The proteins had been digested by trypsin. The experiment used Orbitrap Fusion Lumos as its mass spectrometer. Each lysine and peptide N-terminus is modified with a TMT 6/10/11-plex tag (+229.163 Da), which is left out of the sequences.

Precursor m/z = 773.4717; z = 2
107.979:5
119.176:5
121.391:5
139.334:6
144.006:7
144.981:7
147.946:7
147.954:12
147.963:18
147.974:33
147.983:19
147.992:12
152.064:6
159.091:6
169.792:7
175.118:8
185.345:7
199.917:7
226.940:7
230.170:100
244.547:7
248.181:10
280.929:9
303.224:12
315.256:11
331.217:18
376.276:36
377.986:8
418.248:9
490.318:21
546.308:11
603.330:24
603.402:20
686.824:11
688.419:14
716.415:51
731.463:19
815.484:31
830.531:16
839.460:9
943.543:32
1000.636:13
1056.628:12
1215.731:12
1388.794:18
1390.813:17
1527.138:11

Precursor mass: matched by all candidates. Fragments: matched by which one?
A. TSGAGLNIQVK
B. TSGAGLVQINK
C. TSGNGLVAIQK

B
Matched b and y ion counts: 11 for A, 15 for B and 4 for C.

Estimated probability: 0.99
Interpreted peaks: 230.170 cleaved tag, 303.224 a1, 331.217 b1, 376.276 y1, 418.248 b2, 490.318 y2, 546.308 b4, 603.330 b5, 603.402 y3, 688.419 a6, 716.415 b6, 731.463 y4, 815.484 b7, 830.531 y5, 943.543 b8, 1000.636 y7, 1056.628 b9, 1215.731 y10